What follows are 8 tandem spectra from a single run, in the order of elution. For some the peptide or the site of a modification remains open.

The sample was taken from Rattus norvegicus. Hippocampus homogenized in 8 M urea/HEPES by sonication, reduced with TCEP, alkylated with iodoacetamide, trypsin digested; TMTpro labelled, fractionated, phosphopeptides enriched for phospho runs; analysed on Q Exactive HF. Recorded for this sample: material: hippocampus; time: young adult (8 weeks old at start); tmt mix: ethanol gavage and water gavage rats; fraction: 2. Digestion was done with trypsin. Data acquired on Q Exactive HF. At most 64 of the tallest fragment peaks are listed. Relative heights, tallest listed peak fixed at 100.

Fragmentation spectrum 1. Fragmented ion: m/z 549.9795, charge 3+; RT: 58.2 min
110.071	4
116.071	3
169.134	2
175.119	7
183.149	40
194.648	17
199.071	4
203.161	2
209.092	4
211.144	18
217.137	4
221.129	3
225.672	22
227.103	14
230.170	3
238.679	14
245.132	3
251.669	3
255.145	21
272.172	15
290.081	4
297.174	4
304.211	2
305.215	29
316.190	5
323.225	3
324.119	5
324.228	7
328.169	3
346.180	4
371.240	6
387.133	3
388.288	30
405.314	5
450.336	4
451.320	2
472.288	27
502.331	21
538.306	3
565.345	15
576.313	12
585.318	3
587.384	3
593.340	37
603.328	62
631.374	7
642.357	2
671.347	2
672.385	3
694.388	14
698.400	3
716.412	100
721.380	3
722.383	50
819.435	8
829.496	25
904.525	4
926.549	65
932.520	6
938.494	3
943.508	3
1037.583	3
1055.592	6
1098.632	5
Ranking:
  K[TMTpro]C[Carbamidomethyl]EPIIMTVPR (prob. 99%)
What each peak is:
175.119 y1
183.149 PI-CO internal
209.092 EP-H2O internal
211.144 PI internal
217.137 IM-CO internal
227.103 EP internal
245.132 IM internal
255.145 y2-NH3
272.172 y2
290.081 C[Carbamidomethyl]E internal
297.174 b2++
305.215 whole tag
324.228 PII internal
328.169 IMT-H2O internal
346.180 IMT internal
371.240 y3
387.133 C[Carbamidomethyl]EP internal
405.314 a1
472.288 y4
565.345 a2
576.313 b2-NH3
585.318 y5-H2O
593.340 b2
603.328 y5
694.388 a3
698.400 y6-H2O
716.412 y6
722.383 b3
819.435 b4
829.496 y7
904.525 a5
926.549 y8
932.520 b5
1037.583 y9-H2O
1055.592 y9

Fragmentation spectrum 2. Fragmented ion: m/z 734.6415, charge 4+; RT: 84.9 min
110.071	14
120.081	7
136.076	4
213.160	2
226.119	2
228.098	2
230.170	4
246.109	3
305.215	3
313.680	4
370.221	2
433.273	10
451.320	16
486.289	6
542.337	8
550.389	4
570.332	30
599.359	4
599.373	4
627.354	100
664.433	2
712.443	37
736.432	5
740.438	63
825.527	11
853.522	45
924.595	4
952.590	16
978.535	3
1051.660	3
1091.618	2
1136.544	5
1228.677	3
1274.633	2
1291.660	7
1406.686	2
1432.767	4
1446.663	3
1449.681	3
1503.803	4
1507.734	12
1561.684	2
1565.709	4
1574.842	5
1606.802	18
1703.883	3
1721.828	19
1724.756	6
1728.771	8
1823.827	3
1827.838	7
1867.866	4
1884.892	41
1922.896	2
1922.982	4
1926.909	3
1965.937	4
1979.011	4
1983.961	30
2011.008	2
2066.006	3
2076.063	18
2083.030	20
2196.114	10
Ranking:
  [TMTpro]-GAHGIIVVYDVTDQESFNNVK[TMTpro] and a sodium ion in place of a proton (+21.982 Da), position not fixed by the fragments (prob. 90%)
What each peak is:
110.071 Imm-H
120.081 Imm-F
136.076 Imm-Y
213.160 IV internal
305.215 whole tag
433.273 b2
451.320 y1
542.337 a3
550.389 y2
570.332 b3
599.359 a4
627.354 b4
664.433 y3
712.443 a5
740.438 b5
825.527 a6
853.522 b6
924.595 a7
952.590 b7
1051.660 b8
1406.686 y9
1507.734 y10
1606.802 y11
1721.828 y12
1867.866 y13-NH3
1884.892 y13
1965.937 y14-H2O
1983.961 y14
2011.008 b16
2066.006 y15-NH3
2083.030 y15
2196.114 y16

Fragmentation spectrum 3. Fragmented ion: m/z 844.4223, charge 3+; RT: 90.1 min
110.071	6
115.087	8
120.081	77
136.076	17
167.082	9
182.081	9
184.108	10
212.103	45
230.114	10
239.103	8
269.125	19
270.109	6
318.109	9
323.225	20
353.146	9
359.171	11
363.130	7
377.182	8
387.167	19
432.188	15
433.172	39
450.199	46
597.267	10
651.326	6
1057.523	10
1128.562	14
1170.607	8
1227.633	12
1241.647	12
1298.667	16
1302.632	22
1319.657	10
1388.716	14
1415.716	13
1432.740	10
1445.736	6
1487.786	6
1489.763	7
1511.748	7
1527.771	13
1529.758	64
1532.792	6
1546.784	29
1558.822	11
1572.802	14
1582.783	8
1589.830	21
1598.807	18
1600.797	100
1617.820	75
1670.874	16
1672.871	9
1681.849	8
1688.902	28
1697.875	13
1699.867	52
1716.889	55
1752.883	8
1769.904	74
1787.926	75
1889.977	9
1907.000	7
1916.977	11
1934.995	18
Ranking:
  [TMTpro]-QTFIGHESDINAVAFFPNGY (prob. 99%)
What each peak is:
110.071 Imm-H
120.081 Imm-F
136.076 Imm-Y
182.081 y1
184.108 PN-CO internal
212.103 PN internal
239.103 y2
269.125 PNG internal
353.146 y3
359.171 FPN internal
432.188 y4-H2O
433.172 y4-NH3
450.199 y4
597.267 y5
651.326 b9-H2O++
1302.632 b9-NH3
1319.657 b9
1415.716 b10-NH3
1432.740 b10
1529.758 b11-NH3
1546.784 b11
1589.830 a12
1600.797 b12-NH3
1617.820 b12
1688.902 a13
1699.867 b13-NH3
1716.889 b13
1769.904 b14-H2O
1787.926 b14
1907.000 a15
1916.977 b15-H2O
1934.995 b15

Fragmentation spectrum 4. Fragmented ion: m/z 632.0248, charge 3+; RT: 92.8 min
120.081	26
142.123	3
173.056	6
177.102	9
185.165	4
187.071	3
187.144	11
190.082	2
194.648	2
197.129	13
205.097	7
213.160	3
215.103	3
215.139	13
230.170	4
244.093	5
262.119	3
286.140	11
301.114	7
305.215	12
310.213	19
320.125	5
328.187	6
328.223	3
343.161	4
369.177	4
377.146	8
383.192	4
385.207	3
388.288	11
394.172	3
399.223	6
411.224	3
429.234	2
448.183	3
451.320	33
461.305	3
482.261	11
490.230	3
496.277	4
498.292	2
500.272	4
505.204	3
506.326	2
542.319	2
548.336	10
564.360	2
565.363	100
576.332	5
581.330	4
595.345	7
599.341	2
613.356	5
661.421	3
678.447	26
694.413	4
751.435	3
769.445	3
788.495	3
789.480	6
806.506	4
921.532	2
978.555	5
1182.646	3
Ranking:
  LTIVDAVGFGDQINK[TMTpro] (prob. 99%)
What each peak is:
120.081 Imm-F
173.056 GD internal
177.102 GF-CO internal
185.165 IV-CO internal
187.071 DA internal
187.144 a2
197.129 b2-H2O
205.097 GF internal
213.160 IV internal
215.103 VD internal
215.139 b2
244.093 DQ internal
262.119 GFG internal
286.140 VDA internal
301.114 GDQ internal
305.215 whole tag
310.213 b3-H2O
320.125 FGD internal
328.187 IVD internal
328.223 b3
343.161 DAVG internal
377.146 GFGD internal
385.207 VDAV internal
399.223 IVDA internal
429.234 TIVD internal
448.183 FGDQ internal
451.320 y1
542.319 b5
548.336 y2-NH3
565.363 y2
595.345 b6-H2O
613.356 b6
661.421 y3-NH3
678.447 y3
694.413 b7-H2O
751.435 b8-H2O
769.445 b8
788.495 y4-H2O
789.480 y4-NH3
806.506 y4
921.532 y5
978.555 y6
1182.646 y8

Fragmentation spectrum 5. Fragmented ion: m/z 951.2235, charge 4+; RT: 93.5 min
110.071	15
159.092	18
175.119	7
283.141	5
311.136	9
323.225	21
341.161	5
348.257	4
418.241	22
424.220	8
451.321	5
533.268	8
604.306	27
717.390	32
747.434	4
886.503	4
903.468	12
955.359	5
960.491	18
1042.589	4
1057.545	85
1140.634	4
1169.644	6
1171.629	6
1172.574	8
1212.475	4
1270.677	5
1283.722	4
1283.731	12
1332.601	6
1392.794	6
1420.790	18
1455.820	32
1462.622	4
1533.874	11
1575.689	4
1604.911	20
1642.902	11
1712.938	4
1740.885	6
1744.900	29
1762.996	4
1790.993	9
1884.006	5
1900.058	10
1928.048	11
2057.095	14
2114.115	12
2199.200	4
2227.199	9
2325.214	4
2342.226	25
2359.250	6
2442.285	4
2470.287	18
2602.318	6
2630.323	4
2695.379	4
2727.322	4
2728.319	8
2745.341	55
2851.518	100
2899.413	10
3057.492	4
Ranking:
  [TMTpro]-Q[Ammonia-loss]GAALASVGQLHLAWHEGLDQC[Carbamidomethyl]DPGWLADGSVR (prob. 55%)
  [TMTpro]-QGAALASVGQ[Ammonia-loss]LHLAWHEGLDQC[Carbamidomethyl]DPGWLADGSVR (prob. 10%)
What each peak is (best match):
110.071 Imm-H
159.092 Imm-W
175.119 y1
341.161 PGW internal
418.241 y4
533.268 y5
604.306 y6
717.390 y7
886.503 b7
903.468 y8
960.491 y9
1042.589 b9
1057.545 y10
1172.574 y11
1283.731 b11
1332.601 y12
1392.794 a12
1420.790 b12
1533.874 b13
1575.689 y14
1604.911 b14
1762.996 a15
1790.993 b15
1900.058 a16
1928.048 b16
2057.095 b17
2114.115 b18
2199.200 a19
2227.199 b19
2325.214 b20-NH3
2342.226 b20
2442.285 a21
2470.287 b21
2602.318 a22
2630.323 b22
2727.322 b23-H2O
2728.319 b23-NH3
2745.341 b23
2899.413 b25

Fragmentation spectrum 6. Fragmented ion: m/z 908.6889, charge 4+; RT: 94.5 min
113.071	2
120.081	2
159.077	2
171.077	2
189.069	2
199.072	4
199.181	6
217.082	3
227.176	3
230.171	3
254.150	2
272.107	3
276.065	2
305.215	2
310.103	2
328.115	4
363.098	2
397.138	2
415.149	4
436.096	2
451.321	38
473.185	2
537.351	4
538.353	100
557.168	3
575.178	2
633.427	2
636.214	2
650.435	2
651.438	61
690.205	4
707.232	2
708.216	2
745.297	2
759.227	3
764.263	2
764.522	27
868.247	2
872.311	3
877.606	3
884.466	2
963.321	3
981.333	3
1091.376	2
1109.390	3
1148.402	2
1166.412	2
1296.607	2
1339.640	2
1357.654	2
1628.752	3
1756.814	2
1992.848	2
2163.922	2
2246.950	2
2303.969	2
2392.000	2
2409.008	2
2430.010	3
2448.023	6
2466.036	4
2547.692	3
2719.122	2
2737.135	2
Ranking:
  ESESC[Carbamidomethyl]DC[Carbamidomethyl]LQGFQLTHSLGGGTGSGMGTLLISK[TMTpro] (prob. 90%)
What each peak is:
120.081 Imm-F
159.077 GT internal
189.069 GM internal
199.072 b2-H2O
199.181 LL-CO internal
217.082 b2
227.176 LL internal
276.065 C[Carbamidomethyl]D internal
305.215 whole tag
328.115 b3-H2O
363.098 SC[Carbamidomethyl]D internal
415.149 b4-H2O
436.096 C[Carbamidomethyl]DC[Carbamidomethyl] internal
451.321 y1
538.353 y2
575.178 b5-H2O
633.427 y3-H2O
651.438 y3
690.205 b6-H2O
708.216 b6
764.522 y4
868.247 b7
877.606 y5
963.321 b8-H2O
981.333 b8
1091.376 b9-H2O
1109.390 b9
1148.402 b10-H2O
1166.412 b10
1992.848 b17
2163.922 b20
2246.950 b21-H2O
2303.969 b22-H2O
2392.000 b23-NH3
2409.008 b23
2448.023 b24-H2O
2466.036 b24
2737.135 b27-H2O

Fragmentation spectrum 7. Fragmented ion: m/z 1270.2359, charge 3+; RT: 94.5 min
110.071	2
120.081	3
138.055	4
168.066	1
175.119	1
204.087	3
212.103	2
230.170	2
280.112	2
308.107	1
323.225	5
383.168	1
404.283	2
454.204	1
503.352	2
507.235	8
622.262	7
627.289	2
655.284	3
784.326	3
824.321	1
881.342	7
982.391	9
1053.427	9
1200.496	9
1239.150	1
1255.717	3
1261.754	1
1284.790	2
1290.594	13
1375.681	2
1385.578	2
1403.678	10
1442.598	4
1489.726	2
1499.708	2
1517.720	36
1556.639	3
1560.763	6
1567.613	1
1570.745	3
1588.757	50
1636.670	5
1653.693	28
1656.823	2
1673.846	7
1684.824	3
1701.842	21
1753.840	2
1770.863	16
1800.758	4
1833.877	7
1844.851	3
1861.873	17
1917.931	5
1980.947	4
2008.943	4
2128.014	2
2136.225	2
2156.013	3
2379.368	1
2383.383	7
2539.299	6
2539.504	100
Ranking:
  [TMTpro]-Q[Ammonia-loss]TFTGHESDINAIC[Carbamidomethyl]FFPNGNAFATGSDDATC[Carbamidomethyl]R (prob. 60%)
What each peak is:
110.071 Imm-H
120.081 Imm-F
175.119 y1
212.103 PN internal
280.112 C[Carbamidomethyl]F-CO internal
308.107 C[Carbamidomethyl]F internal
383.168 PNGN internal
454.204 PNGNA internal
507.235 y4
622.262 y5
824.321 y7
881.342 y8
982.391 y9
1053.427 y10
1200.496 y11
1290.594 b9
1375.681 a10
1385.578 y13
1403.678 b10
1442.598 y14
1489.726 a11
1499.708 b11-H2O
1517.720 b11
1556.639 y15
1560.763 a12
1570.745 b12-H2O
1588.757 b12
1636.670 y16-NH3
1653.693 y16
1673.846 a13
1684.824 b13-NH3
1701.842 b13
1800.758 y17
1833.877 a14
1844.851 b14-NH3
1861.873 b14
1980.947 a15
2008.943 b15
2128.014 a16
2156.013 b16

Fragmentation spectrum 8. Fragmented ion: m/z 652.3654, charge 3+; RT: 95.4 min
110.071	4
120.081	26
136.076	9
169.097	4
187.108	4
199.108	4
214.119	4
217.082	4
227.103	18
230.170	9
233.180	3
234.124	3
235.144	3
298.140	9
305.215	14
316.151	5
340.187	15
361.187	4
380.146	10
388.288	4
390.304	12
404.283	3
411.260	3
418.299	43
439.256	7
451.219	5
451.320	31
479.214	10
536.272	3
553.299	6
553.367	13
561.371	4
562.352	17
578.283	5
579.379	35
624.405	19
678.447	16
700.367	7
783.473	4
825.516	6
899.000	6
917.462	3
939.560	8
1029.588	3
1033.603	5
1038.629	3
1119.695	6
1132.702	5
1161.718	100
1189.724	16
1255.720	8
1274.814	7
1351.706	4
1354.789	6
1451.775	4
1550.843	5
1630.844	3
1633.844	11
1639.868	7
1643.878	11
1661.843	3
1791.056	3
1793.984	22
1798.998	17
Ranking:
  VSEYVPEIVNFVQK[TMTpro] (prob. 99%)
What each peak is:
120.081 Imm-F
136.076 Imm-Y
169.097 b2-H2O
187.108 b2
298.140 b3-H2O
305.215 whole tag
316.151 b3
340.187 PEI internal
361.187 VNF internal
380.146 SEY internal
439.256 VPEI internal
451.219 a4
451.320 y1
479.214 b4
553.299 PEIVN internal
561.371 y2-H2O
562.352 y2-NH3
578.283 b5
579.379 y2
678.447 y3
700.367 PEIVNF internal
825.516 y4
917.462 b8
939.560 y5
1038.629 y6